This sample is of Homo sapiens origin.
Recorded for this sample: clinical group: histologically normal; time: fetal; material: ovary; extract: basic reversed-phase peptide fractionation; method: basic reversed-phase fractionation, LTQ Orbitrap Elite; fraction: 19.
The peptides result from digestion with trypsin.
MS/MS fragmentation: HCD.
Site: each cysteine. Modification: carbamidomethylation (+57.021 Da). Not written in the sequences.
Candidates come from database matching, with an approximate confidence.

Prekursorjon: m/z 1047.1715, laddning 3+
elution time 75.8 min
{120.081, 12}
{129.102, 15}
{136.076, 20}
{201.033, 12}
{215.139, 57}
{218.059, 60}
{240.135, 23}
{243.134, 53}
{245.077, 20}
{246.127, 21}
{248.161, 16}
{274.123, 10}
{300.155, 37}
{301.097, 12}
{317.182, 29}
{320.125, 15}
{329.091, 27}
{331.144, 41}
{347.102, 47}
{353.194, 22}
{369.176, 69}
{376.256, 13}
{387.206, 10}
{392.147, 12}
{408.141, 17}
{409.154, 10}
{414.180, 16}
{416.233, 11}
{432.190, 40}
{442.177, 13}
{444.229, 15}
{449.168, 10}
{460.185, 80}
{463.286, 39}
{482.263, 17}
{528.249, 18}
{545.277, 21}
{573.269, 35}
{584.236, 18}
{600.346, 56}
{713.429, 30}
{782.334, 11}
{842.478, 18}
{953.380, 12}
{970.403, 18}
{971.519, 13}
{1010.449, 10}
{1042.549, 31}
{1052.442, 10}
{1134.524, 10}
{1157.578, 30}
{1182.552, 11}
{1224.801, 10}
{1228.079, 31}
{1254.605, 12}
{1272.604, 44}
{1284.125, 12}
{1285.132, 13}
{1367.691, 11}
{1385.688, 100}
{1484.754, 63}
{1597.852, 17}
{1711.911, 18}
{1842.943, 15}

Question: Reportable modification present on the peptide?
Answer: None to report.

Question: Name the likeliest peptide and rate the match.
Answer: IEGCIIGFDEYMNLVLDDAEEIHSKTK - 99%

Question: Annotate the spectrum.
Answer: 248.161 (y2 +TK); 376.256 (y3 +K); 463.286 (y4 +S); 600.346 (y5 +H); 713.429 (y6 +I); 842.478 (y7 +E); 971.519 (y8 +E); 1042.549 (y9 +A); 1157.578 (y10 +D); 1272.604 (y11 +D); 1385.688 (y12 +L); 1484.754 (y13 +V); 1597.852 (y14 +L); 1842.943 (y16 +MN); 1284.125 (y22++); 243.134 (b2 +IE); 300.155 (b3 +G); 460.185 (b4 +C); 573.269 (b5 +I); 1134.524 (b10); 129.102 (y1-H2O); 1254.605 (y11-H2O); 1367.691 (y12-H2O); 442.177 (b4-H2O); 215.139 (a2); 432.190 (a4); 545.277 (a5); 218.059 (GC internal); 245.077 (DE internal); 246.127 (CI-CO internal); 274.123 (CI internal); 317.182 (SKT internal); 320.125 (GFD internal); 329.091 (EGC-H2O internal); 331.144 (GCI internal); 347.102 (EGC internal); 353.194 (HSK internal); 387.206 (CII internal); 392.147 (FDE internal); 408.141 (DEY internal); 409.154 (YMN internal); 444.229 (GCII internal); 449.168 (GFDE internal); 120.081 (immonium F); 136.076 (immonium Y)

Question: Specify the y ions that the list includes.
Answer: y2, y3, y4, y5, y6, y7, y8, y9, y10, y11, y12, y13, y14, y16 and y22.

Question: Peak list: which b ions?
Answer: b2, b3, b4, b5 and b10.